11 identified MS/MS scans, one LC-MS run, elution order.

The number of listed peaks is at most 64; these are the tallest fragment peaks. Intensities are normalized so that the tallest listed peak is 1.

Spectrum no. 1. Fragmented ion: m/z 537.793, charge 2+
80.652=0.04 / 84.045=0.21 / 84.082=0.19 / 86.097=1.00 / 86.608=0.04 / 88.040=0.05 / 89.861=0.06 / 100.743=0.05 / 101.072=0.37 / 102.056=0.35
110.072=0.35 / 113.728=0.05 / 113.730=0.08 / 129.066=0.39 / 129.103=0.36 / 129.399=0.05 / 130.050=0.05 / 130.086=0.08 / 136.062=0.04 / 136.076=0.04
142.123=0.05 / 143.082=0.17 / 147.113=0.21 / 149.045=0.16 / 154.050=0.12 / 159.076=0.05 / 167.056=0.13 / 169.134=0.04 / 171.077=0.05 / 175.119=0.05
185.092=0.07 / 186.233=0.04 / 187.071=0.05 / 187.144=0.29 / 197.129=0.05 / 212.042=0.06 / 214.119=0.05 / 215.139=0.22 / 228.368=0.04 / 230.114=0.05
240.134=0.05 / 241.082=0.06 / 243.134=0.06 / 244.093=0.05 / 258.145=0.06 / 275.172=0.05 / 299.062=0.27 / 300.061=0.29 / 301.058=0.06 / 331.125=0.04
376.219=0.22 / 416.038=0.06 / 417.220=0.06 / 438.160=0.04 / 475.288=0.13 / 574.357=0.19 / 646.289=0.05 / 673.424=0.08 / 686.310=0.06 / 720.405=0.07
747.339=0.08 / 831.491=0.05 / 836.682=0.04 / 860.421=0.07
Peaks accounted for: y1 at 147.113 | y2 at 275.172 | y3 at 376.219 | y4 at 475.288 | y5 at 574.357 | y6 at 673.424 | y8 at 831.491 | b2 at 129.066 | b3 at 244.093 | b4 at 331.125 | y1-H2O at 129.103 | y1-NH3 at 130.086 | y2-NH3 at 258.145 | a2 at 101.072 | immonium Q-NH3 at 84.045 | immonium K-NH3 at 84.082 | immonium D at 88.040
Matches: {"GADSAVVVTQK": "99%"}
Formula: C45H79N13O17; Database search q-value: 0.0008

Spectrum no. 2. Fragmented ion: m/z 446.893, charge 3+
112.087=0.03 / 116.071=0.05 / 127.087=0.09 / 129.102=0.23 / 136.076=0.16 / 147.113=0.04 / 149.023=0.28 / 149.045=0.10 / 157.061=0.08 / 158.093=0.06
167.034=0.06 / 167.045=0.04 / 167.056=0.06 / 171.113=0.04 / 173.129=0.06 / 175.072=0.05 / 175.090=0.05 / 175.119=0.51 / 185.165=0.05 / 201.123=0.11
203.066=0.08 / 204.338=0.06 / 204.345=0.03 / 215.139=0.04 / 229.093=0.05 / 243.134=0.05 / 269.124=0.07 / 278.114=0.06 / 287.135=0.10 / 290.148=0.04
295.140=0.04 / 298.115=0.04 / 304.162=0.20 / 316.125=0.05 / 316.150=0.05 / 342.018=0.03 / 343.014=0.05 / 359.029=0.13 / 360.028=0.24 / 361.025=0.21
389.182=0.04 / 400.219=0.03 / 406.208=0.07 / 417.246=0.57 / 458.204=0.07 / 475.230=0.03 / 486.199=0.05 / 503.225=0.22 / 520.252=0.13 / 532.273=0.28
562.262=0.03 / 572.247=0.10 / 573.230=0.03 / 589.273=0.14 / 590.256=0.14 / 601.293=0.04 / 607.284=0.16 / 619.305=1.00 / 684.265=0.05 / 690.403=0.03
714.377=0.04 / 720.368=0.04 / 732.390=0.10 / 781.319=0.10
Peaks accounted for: y1 at 175.119 | y2 at 304.162 | y3 at 417.246 | y4 at 532.273 | y5 at 619.305 | y6 at 732.390 | b3 at 406.208 | b4 at 520.252 | b5 at 607.284 | b6 at 720.368 | y1-NH3 at 158.093 | y2-NH3 at 287.135 | y3-NH3 at 400.219 | y5-H2O at 601.293 | y6-H2O at 714.377 | b3-NH3 at 389.182 | b4-NH3 at 503.225 | b5-H2O at 589.273 | b5-NH3 at 590.256 | b5-H2O++ at 295.140 | int. SL-CO at 173.129 | int. SD-CO at 175.072 | int. SL at 201.123 | int. SD at 203.066 | int. IE-CO at 215.139 | int. NN at 229.093 | int. IE at 243.134 | int. YN at 278.114 | int. NNS-H2O at 298.115 | int. NNS at 316.125 | int. LSD at 316.150 | immonium R-NH3 at 112.087 | immonium Y at 136.076
Matches: {"KYNNSLSDIER": "99%"}
Formula: C56H91N17O21; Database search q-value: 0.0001

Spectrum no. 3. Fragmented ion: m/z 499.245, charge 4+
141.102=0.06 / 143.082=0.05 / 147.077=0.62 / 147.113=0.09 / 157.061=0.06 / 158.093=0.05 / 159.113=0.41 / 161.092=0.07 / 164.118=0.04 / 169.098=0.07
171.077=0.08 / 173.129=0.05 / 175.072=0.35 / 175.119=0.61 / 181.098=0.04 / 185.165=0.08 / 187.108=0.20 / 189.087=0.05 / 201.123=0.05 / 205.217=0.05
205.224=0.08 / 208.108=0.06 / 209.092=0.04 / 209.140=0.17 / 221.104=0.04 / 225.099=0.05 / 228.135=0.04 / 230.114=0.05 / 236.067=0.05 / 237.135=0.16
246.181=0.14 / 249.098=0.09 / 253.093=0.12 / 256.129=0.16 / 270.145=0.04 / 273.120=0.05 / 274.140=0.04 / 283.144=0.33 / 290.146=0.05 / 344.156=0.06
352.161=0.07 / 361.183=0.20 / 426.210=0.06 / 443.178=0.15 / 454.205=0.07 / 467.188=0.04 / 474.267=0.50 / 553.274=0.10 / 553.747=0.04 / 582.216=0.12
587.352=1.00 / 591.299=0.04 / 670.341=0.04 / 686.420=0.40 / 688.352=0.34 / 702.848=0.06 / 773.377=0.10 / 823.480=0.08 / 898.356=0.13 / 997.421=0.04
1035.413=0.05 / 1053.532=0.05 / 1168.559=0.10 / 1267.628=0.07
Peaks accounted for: y1 at 175.119 | y2 at 290.146 | y3 at 361.183 | y3++ at 181.098 | y4 at 474.267 | y5 at 587.352 | y6 at 686.420 | y7 at 823.480 | y9 at 1053.532 | y10 at 1168.559 | y11 at 1267.628 | y12++ at 702.848 | b2 at 175.072 | b3 at 274.140 | y1-NH3 at 158.093 | y2-NH3 at 273.120 | y3-NH3 at 344.156 | b2-H2O at 157.061 | b3-H2O at 256.129 | a2 at 147.077 | int. SV-CO at 159.113 | int. ST-CO at 161.092 | int. SV-H2O at 169.098 | int. ST-H2O at 171.077 | int. SV at 187.108 | int. ST at 189.087 | int. HV-CO at 209.140 | int. DH-CO at 225.099 | int. TQ at 230.114 | int. HV at 237.135 | int. DH at 253.093 | int. HVD at 352.161 | int. STQH at 454.205 | int. HVDD at 467.188
Matches: {"SSVSTQHVDDDHVILADR": "99%"}
Formula: C82H132N26O32; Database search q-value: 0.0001

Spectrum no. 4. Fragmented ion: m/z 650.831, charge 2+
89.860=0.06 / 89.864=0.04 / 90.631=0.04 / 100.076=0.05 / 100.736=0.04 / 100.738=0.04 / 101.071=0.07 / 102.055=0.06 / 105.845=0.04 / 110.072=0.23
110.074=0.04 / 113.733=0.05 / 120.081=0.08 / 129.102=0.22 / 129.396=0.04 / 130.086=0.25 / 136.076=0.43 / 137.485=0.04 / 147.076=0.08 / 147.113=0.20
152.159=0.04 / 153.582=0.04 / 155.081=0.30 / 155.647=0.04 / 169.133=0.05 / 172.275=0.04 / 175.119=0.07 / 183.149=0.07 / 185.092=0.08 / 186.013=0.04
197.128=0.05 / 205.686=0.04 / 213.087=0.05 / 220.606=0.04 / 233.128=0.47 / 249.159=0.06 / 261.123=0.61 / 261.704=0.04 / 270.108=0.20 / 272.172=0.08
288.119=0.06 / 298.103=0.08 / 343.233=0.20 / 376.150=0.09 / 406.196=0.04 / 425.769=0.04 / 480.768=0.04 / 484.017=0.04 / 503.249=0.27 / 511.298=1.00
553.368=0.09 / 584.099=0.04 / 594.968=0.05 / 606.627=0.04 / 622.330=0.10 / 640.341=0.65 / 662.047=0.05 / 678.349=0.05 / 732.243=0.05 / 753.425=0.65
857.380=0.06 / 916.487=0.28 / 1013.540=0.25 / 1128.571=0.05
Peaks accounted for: y1 at 175.119 | y2 at 272.172 | y5 at 511.298 | y6 at 640.341 | y7 at 753.425 | y8 at 916.487 | y9 at 1013.540 | y10 at 1128.571 | b3 at 288.119 | y6-H2O at 622.330 | b2-H2O at 155.081 | b3-H2O at 270.108 | int. DP-CO at 185.092 | int. DP at 213.087 | int. PY-CO at 233.128 | int. PY at 261.123 | int. DPY at 376.150 | int. YIE at 406.196 | int. PYIE at 503.249 | immonium E at 102.055 | immonium Y at 136.076
Matches: {"ATDPYIEPAAPR": "99%"}
Formula: C58H89N15O19; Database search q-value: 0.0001

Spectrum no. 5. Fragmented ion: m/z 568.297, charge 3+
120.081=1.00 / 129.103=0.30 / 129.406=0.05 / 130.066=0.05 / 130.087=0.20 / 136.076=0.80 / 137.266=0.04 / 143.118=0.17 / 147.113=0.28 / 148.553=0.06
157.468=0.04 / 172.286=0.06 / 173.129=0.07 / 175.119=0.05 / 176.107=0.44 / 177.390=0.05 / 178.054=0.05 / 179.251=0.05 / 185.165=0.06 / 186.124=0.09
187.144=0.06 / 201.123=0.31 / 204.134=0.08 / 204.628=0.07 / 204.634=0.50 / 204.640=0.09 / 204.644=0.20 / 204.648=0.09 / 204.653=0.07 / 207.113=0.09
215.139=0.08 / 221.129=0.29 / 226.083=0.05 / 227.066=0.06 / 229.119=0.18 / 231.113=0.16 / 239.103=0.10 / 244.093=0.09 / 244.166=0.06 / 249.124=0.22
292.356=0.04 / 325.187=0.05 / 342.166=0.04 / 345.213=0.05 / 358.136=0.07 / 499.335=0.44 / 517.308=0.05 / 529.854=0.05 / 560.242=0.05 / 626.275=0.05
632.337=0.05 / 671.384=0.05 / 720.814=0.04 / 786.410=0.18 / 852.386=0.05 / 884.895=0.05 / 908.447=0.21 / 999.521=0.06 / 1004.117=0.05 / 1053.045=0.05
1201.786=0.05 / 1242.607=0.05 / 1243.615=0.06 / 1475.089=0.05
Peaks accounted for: y1 at 147.113 | y4 at 499.335 | y6 at 671.384 | y7 at 786.410 | y9 at 999.521 | y11 at 1242.607 | b2 at 249.124 | y1-H2O at 129.103 | y1-NH3 at 130.087 | b2-H2O at 231.113 | a2 at 221.129 | int. DQN at 358.136 | immonium F at 120.081 | y11 13C at 1243.615
Matches: {"FTLVDQNVDGDPVRK": "99%"}
Formula: C74H119N21O25; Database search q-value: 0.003

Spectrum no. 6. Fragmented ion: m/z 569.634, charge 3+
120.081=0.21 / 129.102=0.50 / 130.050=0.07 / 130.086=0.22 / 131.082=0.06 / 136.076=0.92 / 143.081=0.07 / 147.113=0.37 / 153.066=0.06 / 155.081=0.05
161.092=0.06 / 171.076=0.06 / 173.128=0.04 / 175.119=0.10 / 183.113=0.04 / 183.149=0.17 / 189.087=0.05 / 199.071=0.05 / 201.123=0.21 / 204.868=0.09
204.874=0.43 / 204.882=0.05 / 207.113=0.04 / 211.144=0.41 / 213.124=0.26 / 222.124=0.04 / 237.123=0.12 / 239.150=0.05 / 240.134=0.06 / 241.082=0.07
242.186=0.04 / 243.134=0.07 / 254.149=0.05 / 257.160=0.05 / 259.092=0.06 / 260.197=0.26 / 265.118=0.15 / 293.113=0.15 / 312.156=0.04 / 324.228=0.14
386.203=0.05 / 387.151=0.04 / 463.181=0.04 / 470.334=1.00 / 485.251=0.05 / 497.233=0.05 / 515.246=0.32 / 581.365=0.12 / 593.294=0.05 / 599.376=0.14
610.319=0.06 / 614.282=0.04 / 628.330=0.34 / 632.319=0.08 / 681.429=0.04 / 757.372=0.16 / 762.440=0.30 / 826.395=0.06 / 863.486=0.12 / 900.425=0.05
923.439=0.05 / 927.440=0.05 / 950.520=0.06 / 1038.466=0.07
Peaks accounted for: y1 at 147.113 | y2 at 260.197 | y4 at 470.334 | y5 at 599.376 | y6 at 762.440 | y7 at 863.486 | y8 at 950.520 | b2 at 257.160 | b3 at 386.203 | b4 at 515.246 | b5 at 628.330 | b6 at 757.372 | y1-H2O at 129.102 | y1-NH3 at 130.086 | y2-H2O at 242.186 | y5-H2O at 581.365 | b2-H2O at 239.150 | b2-NH3 at 240.134 | b2-H2O++ at 120.081 | b4-H2O at 497.233 | b5-H2O at 610.319 | b7-H2O at 826.395 | b8-H2O at 927.440 | int. ST-CO at 161.092 | int. ST-H2O at 171.076 | int. PL-CO at 183.149 | int. ST at 189.087 | int. PL at 211.144 | int. TY-CO at 237.123 | int. EE-H2O at 241.082 | int. EL at 243.134 | int. EE at 259.092 | int. TY at 265.118 | int. YE at 293.113 | int. PLL at 324.228 | int. QEE at 387.151 | immonium Y at 136.076
Matches: {"KQEELESTYEPLLK": "99%"}
Formula: C76H123N17O27; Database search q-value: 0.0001

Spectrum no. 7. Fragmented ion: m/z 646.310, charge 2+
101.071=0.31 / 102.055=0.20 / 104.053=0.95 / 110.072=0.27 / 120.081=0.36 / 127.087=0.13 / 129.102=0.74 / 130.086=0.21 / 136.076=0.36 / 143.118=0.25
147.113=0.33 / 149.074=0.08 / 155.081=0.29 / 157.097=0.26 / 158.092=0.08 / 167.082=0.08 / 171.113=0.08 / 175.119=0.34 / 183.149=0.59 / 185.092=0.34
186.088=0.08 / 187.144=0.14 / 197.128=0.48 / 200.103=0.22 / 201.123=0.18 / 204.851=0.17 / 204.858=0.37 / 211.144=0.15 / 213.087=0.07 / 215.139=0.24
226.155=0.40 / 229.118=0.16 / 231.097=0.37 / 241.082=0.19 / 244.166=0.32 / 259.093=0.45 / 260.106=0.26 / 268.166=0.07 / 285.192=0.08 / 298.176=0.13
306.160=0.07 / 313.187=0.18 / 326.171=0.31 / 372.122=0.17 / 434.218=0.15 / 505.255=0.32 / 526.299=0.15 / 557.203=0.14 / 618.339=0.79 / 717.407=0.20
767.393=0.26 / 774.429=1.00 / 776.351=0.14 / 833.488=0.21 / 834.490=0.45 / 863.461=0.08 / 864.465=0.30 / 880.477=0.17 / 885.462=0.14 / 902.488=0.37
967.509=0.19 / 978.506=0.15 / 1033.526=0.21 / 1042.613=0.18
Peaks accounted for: y1 at 175.119 | y2 at 306.160 | y3 at 434.218 | y4 at 505.255 | y5 at 618.339 | y6 at 717.407 | y7 at 774.429 | y8 at 902.488 | y9 at 1033.526 | b2 at 259.093 | y1-NH3 at 158.092 | y8-NH3 at 885.462 | b2-H2O at 241.082 | b3-H2O at 372.122 | b5-H2O at 557.203 | a1 at 102.055 | a2 at 231.097 | int. LAQ at 313.187 | immonium Q at 101.071 | immonium M at 104.053
Matches: {"EEMQGVLAQMR": "99%"}
Formula: C52H90N16O18S2; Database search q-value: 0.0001

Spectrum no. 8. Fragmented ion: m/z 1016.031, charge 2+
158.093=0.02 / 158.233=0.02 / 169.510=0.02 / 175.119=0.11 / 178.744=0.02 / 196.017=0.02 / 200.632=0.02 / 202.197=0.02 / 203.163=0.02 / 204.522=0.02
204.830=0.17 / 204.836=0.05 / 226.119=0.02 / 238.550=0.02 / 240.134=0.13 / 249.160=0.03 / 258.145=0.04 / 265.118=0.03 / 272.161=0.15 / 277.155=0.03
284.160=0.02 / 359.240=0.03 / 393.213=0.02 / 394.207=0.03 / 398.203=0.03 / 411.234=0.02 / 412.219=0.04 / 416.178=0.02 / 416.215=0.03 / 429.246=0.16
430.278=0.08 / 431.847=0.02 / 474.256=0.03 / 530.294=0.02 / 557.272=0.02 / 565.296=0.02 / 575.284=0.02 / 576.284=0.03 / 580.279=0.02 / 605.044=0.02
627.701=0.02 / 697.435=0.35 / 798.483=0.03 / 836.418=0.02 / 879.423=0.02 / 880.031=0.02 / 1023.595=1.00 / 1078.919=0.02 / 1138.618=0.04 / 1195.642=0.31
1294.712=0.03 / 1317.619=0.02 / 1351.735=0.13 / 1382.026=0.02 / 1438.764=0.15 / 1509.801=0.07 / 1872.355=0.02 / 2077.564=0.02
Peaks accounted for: y1 at 175.119 | y3 at 359.240 | y4 at 430.278 | y7 at 697.435 | y8 at 798.483 | y10 at 1023.595 | y11 at 1138.618 | y12 at 1195.642 | y13 at 1294.712 | y14 at 1351.735 | y15 at 1438.764 | y16 at 1509.801 | b3 at 258.145 | b9 at 836.418 | y1-NH3 at 158.093 | b3-H2O at 240.134 | b6-H2O at 575.284 | int. PQ at 226.119 | int. IY-CO at 249.160 | int. YT at 265.118 | int. IY at 277.155
Matches: {"GSIYTASGVGDPQTPGIAAIR": "99%"}
Formula: C88H143N25O30; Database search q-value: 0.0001

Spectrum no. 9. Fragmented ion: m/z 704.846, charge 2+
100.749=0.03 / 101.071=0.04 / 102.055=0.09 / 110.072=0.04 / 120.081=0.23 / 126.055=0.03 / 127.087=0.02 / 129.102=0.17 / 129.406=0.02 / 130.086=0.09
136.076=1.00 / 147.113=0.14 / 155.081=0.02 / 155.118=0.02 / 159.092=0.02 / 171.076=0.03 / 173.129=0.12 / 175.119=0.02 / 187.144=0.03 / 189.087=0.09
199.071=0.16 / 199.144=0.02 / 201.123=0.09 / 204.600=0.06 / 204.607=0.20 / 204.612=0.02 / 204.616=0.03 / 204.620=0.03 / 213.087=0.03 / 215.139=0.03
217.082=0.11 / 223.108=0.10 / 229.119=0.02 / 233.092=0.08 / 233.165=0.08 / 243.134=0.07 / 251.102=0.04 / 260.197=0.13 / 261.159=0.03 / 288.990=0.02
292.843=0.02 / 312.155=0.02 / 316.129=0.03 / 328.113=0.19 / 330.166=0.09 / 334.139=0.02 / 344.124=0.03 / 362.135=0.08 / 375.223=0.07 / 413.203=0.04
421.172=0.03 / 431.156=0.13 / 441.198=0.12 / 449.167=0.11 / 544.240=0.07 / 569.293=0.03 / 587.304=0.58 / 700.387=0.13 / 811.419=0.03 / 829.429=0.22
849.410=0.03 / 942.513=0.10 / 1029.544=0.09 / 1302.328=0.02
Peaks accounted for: y1 at 147.113 | y2 at 260.197 | y3 at 375.223 | y5 at 587.304 | y6 at 700.387 | y7 at 829.429 | y8 at 942.513 | y9 at 1029.544 | b2 at 217.082 | y1-H2O at 129.102 | y1-NH3 at 130.086 | y5-H2O at 569.293 | y7-H2O at 811.419 | b2-H2O at 199.071 | b3-H2O at 362.135 | b4-H2O at 449.167 | a1 at 102.055 | a2 at 189.087 | int. SI-CO at 173.129 | int. SI at 201.123 | int. PD at 213.087 | int. IE-CO at 215.139 | int. SY-CO at 223.108 | int. DL at 229.119 | int. SY-H2O at 233.092 | int. IE at 243.134 | int. SY at 251.102 | int. SIE-H2O at 312.155 | int. PDD at 328.113 | int. SIE at 330.166 | int. IPDD at 441.198 | immonium Y at 136.076
Matches: {"ESYSIEIPDDLK": "99%"}
Formula: C62H97N13O24; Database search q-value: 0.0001

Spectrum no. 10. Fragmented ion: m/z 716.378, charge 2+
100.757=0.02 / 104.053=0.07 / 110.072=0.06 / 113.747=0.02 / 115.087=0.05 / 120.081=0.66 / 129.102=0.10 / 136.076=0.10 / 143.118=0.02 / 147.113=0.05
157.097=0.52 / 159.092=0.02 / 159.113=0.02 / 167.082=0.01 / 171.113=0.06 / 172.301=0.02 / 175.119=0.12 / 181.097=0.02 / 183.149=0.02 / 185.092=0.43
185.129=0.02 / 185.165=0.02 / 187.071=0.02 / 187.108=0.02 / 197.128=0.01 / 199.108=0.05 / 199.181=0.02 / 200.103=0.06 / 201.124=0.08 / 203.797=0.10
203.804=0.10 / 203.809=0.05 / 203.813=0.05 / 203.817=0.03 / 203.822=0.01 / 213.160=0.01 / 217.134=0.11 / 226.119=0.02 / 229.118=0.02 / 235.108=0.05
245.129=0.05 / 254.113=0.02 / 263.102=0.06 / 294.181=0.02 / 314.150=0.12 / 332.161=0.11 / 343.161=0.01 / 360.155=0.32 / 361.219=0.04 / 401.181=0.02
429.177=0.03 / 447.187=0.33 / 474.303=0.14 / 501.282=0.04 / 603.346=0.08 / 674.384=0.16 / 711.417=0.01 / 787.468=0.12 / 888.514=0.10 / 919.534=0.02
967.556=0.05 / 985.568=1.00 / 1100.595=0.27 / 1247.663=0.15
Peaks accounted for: y1 at 175.119 | y3 at 361.219 | y4 at 474.303 | y5 at 603.346 | y6 at 674.384 | y7 at 787.468 | y8 at 888.514 | y9 at 985.568 | y10 at 1100.595 | y11 at 1247.663 | b2 at 185.092 | b3 at 332.161 | b4 at 447.187 | y9-H2O at 967.556 | b2-H2O at 167.082 | b3-H2O at 314.150 | b4-H2O at 429.177 | a2 at 157.097 | int. SV-CO at 159.113 | int. PT-CO at 171.113 | int. PT-H2O at 181.097 | int. LA at 185.129 | int. SV at 187.108 | int. PT at 199.108 | int. IS at 201.124 | int. PF-CO at 217.134 | int. FD-CO at 235.108 | int. PF at 245.129 | int. FD at 263.102 | int. PFD at 360.155 | immonium F at 120.081
Matches: {"SPFDPTLAEISVR": "99%"}
Formula: C64H102N16O21; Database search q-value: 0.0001

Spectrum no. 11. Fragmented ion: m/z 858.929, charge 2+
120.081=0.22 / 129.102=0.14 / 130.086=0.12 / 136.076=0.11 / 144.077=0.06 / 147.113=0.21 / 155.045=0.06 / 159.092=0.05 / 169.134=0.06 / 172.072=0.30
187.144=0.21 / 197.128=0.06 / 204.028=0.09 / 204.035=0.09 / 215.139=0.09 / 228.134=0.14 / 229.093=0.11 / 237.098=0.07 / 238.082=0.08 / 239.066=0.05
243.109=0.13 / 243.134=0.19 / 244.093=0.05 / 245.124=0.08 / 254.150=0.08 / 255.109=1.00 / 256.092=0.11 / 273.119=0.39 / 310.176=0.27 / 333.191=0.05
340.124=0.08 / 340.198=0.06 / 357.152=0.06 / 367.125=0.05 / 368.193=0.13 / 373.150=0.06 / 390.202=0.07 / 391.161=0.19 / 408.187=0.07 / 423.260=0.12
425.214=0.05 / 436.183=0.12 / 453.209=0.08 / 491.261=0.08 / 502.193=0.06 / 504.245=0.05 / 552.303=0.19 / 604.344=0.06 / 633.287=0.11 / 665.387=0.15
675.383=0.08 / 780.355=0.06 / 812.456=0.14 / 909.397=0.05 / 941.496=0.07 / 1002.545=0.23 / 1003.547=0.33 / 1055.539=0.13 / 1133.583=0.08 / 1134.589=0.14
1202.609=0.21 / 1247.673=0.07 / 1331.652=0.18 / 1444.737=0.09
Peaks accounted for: y1 at 147.113 | y2 at 310.176 | y3 at 423.260 | y4 at 552.303 | y5 at 665.387 | y6 at 812.456 | y7 at 941.496 | y8 at 1055.539 | y9 at 1202.609 | y10 at 1331.652 | y11 at 1444.737 | b2 at 172.072 | b3 at 273.119 | y1-H2O at 129.102 | y1-NH3 at 130.086 | b2-NH3 at 155.045 | b3-H2O at 255.109 | b3-NH3 at 256.092 | b4-H2O at 368.193 | a2 at 144.077 | a3 at 245.124 | int. TI-CO at 187.144 | int. TI-H2O at 197.128 | int. TI at 215.139 | int. IE at 243.134 | int. NE at 244.093 | int. EFN-H2O at 373.150 | int. IEF at 390.202 | int. EFN at 391.161 | int. IEFN at 504.245 | immonium F at 120.081 | immonium Y at 136.076
Matches: {"NGTIEFNEFLEIYK": "99%"}
Formula: C80H117N17O25; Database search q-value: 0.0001
Likely co-fragmented peptide: LNNGALMPMVALGTWK, charge 2, m/z 858.45; its peaks: b2 at 228.134 | y2 at 333.191 | y4 at 491.261 | y5 at 604.344 | y6 at 675.383 | y9 at 1002.545 | y10 at 1133.583

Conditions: Protein digestion was performed with trypsin. The data come from Q Exactive.